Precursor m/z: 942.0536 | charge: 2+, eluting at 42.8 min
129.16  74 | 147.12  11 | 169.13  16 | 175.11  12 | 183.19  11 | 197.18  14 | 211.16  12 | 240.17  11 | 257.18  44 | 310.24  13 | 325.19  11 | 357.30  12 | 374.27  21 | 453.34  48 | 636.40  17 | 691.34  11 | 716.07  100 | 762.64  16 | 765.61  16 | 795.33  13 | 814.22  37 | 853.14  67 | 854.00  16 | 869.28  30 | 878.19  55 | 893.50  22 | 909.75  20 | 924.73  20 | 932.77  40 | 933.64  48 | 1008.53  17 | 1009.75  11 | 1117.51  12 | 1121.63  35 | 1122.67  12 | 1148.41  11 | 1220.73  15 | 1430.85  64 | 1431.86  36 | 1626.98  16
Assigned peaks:
m/z 147.12: y1
m/z 374.27: y3
m/z 636.40: y5
m/z 893.50: y7
m/z 1008.53: y8
m/z 1121.63: y9
m/z 1220.73: y10
m/z 1430.85: y12
m/z 716.07: y12++
m/z 1626.98: y14
m/z 814.22: y14++
m/z 878.19: y15++
m/z 257.18: b2
m/z 453.34: b4
m/z 762.64: b7
m/z 129.16: y1-H2O
m/z 357.30: y3-NH3
m/z 240.17: b2-NH3
m/z 765.61: y13++ or y6
m/z 869.28: b15++ or y15-H2O++
m/z 932.77: precursor-H2O++
m/z 1122.67: y9 isotope
m/z 1431.86: y12 isotope
Candidate: KKPVPLVLDQEYVNLK (99%)
Elemental formula: C88H147N21O24; From protein: Cyclin-L2 (Ccnl2, Q9JJA7); Organism: Mus musculus; Precursor neutral mass: 1882.093 Da

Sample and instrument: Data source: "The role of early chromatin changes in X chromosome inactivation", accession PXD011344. Sample: Mus musculus. Peptides were produced with trypsin as the protease. Fragmentation: HCD; instrument: Orbitrap Fusion. MS2 resolution: low (0.5 m/z tolerance).